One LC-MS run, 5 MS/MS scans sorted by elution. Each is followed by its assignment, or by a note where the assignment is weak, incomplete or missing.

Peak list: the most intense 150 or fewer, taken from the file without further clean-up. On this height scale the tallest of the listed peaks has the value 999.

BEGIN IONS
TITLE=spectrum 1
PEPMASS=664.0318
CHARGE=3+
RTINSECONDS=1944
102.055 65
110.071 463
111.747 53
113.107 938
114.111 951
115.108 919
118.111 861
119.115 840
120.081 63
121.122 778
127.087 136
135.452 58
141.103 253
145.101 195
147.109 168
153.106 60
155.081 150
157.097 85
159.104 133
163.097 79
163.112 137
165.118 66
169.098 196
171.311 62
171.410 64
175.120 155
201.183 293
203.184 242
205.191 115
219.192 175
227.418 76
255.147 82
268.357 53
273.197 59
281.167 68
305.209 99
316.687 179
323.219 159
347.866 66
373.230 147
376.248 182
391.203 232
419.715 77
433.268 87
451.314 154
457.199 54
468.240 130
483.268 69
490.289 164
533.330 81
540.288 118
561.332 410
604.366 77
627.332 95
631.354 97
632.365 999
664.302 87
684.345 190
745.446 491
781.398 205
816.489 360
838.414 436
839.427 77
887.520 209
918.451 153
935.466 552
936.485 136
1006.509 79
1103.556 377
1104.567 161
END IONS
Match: [+304.2054]-AGGAALAAPAPGPGSGGPGPR (confidence 0.99)
Elemental formula: C79[13C]7H140N27[15N]O26 | Error: +1.9 ppm | Protein: Protein phosphatase 1 regulatory subunit 14 (PPP1R14B, A0A452F9J6) | Precursor neutral mass: 1989.074 Da | Cleavage: one end was not made by the enzyme
Interpreted peaks:
y1: 175.120
y5: 483.268
y6: 540.288
y7: 627.332
y8: 684.345
y9: 781.398
y9++: 391.203
y10: 838.414
y10++: 419.715
y11: 935.466
y11++: 468.240
y12: 1006.509
y13: 1103.556
b1: 376.248
b2: 433.268
b3: 490.289
b4: 561.332
b5: 632.365
b6: 745.446
b7: 816.489
b8: 887.520
y2-NH3: 255.147
y11-NH3: 918.451
internal-PG-CO: 127.087
internal-AP-CO: 141.103
internal-PG: 155.081
internal-AP: 169.098
reporter ion: 113.107
reporter ion: 114.111
reporter ion: 115.108
reporter ion: 118.111
reporter ion: 119.115
reporter ion: 121.122
y13 M+1: 1104.567

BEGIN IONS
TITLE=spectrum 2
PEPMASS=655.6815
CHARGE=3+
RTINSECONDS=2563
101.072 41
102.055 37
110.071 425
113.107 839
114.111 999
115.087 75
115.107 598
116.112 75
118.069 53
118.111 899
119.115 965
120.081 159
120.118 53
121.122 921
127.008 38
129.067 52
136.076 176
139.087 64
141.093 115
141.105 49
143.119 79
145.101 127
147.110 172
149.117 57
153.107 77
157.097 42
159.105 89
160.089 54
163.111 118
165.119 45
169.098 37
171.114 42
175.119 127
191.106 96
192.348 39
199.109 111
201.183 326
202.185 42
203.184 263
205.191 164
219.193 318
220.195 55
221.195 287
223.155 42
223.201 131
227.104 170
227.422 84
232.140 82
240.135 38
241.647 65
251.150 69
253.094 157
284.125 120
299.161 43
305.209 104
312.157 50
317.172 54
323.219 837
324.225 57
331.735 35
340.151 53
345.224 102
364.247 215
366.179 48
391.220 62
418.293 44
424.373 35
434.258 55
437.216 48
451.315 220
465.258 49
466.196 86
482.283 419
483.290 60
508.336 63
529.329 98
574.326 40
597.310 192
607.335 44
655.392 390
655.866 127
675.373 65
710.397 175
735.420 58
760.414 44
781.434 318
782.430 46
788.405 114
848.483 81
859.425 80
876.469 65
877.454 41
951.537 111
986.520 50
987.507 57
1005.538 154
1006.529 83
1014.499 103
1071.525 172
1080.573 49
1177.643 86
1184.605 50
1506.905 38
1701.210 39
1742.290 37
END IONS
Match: [+304.2054]-Q[-17.0265]DLGSPEGIALDHLGR (confidence 0.70)
Precursor neutral mass: 1964.023 Da
Interpreted peaks:
y1: 175.119
y2: 232.140
y3: 345.224
y4: 482.283
y4++: 241.647
y5: 597.310
y5++: 299.161
y6: 710.397
y7: 781.434
y7++: 391.220
y9: 951.537
y10: 1080.573
y11: 1177.643
b5: 788.405
b7: 1014.499
b8: 1071.525
b9: 1184.605
y4-NH3: 465.258
a5: 760.414
internal-PEG: 284.125
internal-LDH: 366.179
internal-ALDH: 437.216
imm. E: 102.055
imm. H: 110.071
reporter ion: 113.107
reporter ion: 114.111
reporter ion: 115.107
reporter ion: 116.112
reporter ion: 118.111
reporter ion: 119.115
reporter ion: 120.118
reporter ion: 121.122
y4 M+1: 483.290

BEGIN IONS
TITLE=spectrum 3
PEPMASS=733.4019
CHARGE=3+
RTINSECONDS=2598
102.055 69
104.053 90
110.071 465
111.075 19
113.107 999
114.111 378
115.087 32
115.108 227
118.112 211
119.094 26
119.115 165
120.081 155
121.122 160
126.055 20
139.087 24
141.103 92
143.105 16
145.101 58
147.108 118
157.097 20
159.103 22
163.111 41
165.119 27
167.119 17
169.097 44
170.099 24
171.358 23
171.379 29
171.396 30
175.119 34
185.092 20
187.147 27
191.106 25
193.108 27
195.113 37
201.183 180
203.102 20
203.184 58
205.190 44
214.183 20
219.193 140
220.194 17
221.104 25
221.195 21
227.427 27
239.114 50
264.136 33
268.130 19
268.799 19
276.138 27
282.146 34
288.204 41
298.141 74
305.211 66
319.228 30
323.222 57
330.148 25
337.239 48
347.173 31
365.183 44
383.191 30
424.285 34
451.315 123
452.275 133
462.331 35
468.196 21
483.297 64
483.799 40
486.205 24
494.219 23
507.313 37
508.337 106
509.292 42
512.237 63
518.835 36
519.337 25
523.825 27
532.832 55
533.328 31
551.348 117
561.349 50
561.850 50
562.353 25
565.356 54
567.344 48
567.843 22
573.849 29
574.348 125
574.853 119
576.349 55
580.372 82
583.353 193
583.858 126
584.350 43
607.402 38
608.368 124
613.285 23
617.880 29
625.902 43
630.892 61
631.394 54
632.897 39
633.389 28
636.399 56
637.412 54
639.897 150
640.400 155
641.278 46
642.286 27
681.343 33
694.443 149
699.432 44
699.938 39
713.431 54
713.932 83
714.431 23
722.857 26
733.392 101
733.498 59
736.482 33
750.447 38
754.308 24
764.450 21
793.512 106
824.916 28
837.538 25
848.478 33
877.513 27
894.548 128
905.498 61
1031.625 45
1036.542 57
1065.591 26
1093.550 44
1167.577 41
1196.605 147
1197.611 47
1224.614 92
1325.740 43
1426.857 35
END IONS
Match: [+304.2054]-FVPAEMGMH[+57.0215]TVSVK[+304.2054] (confidence 0.25); else [+304.2054]-FVPAE[+57.0215]MGMHTVSVK[+304.2054] (confidence 0.15)
These differ only in where the modification sits.
Precursor neutral mass: 2197.184 Da
Interpreted peaks under the best match:
y1: 451.315
y3: 637.412
y4: 736.482
y5: 837.538
y6: 1031.625
b1: 452.275
b2: 551.348
b5: 848.478
b7: 1036.542
b8: 1167.577
b9++: 681.343
b12++: 824.916
y6-H2O++: 507.313
b10-H2O++: 722.857
a1: 424.285
internal-PAE: 298.141
imm. E: 102.055
imm. M: 104.053
imm. H: 110.071
whole tag: 305.211
reporter ion: 113.107
reporter ion: 114.111
reporter ion: 115.108
reporter ion: 118.112
reporter ion: 119.115
reporter ion: 121.122
imm. H M+1: 111.075

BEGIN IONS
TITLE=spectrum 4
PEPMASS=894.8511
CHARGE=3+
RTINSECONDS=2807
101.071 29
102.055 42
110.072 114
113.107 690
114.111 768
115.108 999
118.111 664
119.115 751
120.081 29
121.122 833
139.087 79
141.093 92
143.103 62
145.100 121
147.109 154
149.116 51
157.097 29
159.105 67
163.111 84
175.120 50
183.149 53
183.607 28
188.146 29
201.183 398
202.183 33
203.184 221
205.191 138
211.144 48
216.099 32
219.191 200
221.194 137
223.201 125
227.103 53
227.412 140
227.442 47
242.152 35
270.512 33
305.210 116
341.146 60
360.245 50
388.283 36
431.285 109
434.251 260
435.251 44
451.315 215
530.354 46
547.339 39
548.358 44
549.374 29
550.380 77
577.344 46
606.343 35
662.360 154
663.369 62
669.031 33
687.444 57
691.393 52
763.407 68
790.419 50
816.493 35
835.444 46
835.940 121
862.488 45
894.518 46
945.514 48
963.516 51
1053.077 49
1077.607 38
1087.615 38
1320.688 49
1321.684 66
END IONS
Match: [+304.2054]-ELDTVTLEDIK[+304.2054]EHVK[+304.2054] selected as M+1 (confidence 0.99)
Elemental formula: C98[13C]21H201N28[15N]3O37 | Protein: 26S proteasome non-ATPase regulatory subunit 3 (PSMD3, A0A452DQ02) | Precursor neutral mass: 2681.531 Da (M+1 peak)
Interpreted peaks:
y1: 451.315
y2: 550.380
y3: 687.444
y4: 816.493
b1: 434.251
b2: 547.339
b3: 662.360
b4: 763.407
b5: 862.488
b6: 963.516
b9: 1320.688
b6-H2O: 945.514
precursor+++: 894.518
imm. E: 102.055
imm. H: 110.072
whole tag: 305.210
reporter ion: 113.107
reporter ion: 114.111
reporter ion: 115.108
reporter ion: 118.111
reporter ion: 119.115
reporter ion: 121.122
b1 M+1: 435.251
b3 M+1: 663.369
b9 M+1: 1321.684

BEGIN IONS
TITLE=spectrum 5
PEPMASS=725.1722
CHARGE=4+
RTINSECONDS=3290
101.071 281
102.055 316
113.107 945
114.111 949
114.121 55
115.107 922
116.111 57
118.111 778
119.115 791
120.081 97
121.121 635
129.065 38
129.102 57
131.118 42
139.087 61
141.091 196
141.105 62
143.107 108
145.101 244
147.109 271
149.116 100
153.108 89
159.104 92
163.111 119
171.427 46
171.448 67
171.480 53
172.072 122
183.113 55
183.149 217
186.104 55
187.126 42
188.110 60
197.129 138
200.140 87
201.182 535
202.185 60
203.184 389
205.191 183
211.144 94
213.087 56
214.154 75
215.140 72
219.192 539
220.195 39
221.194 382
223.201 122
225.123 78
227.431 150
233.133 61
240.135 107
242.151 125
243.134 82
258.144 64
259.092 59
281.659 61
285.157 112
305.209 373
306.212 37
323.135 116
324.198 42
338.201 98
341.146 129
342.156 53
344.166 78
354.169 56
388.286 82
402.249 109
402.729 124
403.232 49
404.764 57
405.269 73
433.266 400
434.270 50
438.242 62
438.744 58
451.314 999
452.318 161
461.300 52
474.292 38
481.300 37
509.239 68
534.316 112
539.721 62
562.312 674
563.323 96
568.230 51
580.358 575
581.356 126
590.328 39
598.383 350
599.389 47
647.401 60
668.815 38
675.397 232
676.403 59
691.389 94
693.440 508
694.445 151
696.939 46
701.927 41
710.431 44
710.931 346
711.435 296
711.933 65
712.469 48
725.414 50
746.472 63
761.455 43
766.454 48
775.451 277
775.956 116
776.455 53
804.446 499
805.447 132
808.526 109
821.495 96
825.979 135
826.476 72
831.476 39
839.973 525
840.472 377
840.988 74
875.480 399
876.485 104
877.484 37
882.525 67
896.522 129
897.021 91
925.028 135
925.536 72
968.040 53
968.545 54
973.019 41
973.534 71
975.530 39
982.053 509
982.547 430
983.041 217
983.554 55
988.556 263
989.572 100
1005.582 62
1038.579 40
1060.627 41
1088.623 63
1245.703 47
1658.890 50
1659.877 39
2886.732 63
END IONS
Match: [+304.2054]-QEIEALK[+304.2054]EEIGNIQLEK[+304.2054] selected as M+1 (confidence 0.98)
Elemental formula: C107[13C]21H218N31[15N]3O40 | Protein: Kinectin 1 (KTN1, A0A452G2D4) | Precursor neutral mass: 2896.660 Da (M+1 peak)
Interpreted peaks:
y1: 451.314
y2: 580.358
y3: 693.440
y4: 821.495
b1: 433.266
b2: 562.312
b3: 675.397
b4: 804.446
b5: 875.480
b6: 988.556
b7++: 710.931
b8++: 775.451
b9++: 839.973
b10++: 896.522
b11++: 925.028
b12++: 982.053
b13++: 1038.579
y2-NH3: 563.323
y4-H2O++: 402.249
y7-NH3: 1088.623
b7-H2O++: 701.927
b8-H2O++: 766.454
b9-NH3++: 831.476
b12-NH3++: 973.534
a1: 405.269
a2: 534.316
a3: 647.401
internal-GN: 172.072
internal-IQ-CO: 214.154
internal-EI-H2O: 225.123
internal-IQ: 242.151
internal-EI: 243.134
internal-EE: 259.092
internal-IGN: 285.157
internal-K[+304.2054]EE: 691.389
internal-EALK[+304.2054]: 746.472
imm. Q: 101.071
imm. E: 102.055
whole tag: 305.209
reporter ion: 113.107
reporter ion: 114.111
reporter ion: 114.121
reporter ion: 115.107
reporter ion: 116.111
reporter ion: 118.111
reporter ion: 119.115
reporter ion: 121.121
whole tag M+1: 306.212
b1 M+1: 434.270
y1 M+1: 452.318
y2 M+1: 581.356
b3 M+1: 676.403
y3 M+1: 694.445
b7++ M+1: 711.435
b7++ M+2: 711.933
b8++ M+1: 775.956
b8++ M+2: 776.455
b4 M+1: 805.447
b9++ M+1: 840.472
b5 M+1: 876.485
b5 M+2: 877.484
b10++ M+1: 897.021
b11++ M+1: 925.536
b12++ M+1: 982.547
b12++ M+2: 983.041

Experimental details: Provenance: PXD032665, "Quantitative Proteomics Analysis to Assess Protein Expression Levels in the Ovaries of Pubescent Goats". This sample is of Capra hircus origin. Ovarian proteins extracted, trypsin digested, iTRAQ labelled and pooled; Easy-nLC 1200 C18 nano-LC (60 min gradient) coupled to Orbitrap Exploris 480, nano-ESI positive, data-dependent acquisition with HCD. Sample conditions: strain: Anhui white goat; material: ovary; itraq mix: prepubertal and pubertal ovaries. The proteins had been digested by trypsin.